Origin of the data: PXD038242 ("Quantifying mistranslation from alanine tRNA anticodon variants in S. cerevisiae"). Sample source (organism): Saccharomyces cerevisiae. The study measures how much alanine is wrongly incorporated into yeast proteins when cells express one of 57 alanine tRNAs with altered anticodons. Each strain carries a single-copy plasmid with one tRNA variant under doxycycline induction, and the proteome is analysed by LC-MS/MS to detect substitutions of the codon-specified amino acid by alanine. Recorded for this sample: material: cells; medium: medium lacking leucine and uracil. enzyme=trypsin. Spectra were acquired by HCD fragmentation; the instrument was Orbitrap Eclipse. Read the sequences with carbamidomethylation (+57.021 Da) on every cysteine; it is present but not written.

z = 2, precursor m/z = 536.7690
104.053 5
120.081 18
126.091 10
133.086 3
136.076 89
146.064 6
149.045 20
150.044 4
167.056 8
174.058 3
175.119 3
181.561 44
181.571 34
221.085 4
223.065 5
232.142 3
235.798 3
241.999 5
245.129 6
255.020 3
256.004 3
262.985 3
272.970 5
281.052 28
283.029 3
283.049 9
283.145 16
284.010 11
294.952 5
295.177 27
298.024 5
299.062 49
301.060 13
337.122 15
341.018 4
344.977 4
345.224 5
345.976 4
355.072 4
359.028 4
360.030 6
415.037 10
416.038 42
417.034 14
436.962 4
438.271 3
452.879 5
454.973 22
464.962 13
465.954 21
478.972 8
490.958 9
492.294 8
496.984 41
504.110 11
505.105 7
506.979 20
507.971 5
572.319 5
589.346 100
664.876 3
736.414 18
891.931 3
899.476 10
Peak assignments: 104.053 [imm. M] | 120.081 [imm. F] | 136.076 [imm. Y] | 146.064 [a1] | 174.058 [b1] | 175.119 [y1] | 232.142 [y2] | 295.177 [y5++] | 337.122 [b2] | 345.224 [y3] | 492.294 [y4] | 572.319 [y5-NH3] | 589.346 [y5] | 736.414 [y6] | 899.476 [y7]
Call: [+42.0106]-MYFPFLGR
Probability: 99%
Modifications: acetylation on the N-terminus
Molecular formula: C53H73N11O11S
Theoretical neutral mass: 1071.5212 Da
Error: +2.1 ppm
Intensity explained: 36%
Backbone bonds with an ion: 7 of 7
Protein's organism: Saccharomyces cerevisiae
Precursor neutral mass: 1071.523 Da
Order taken from the database: none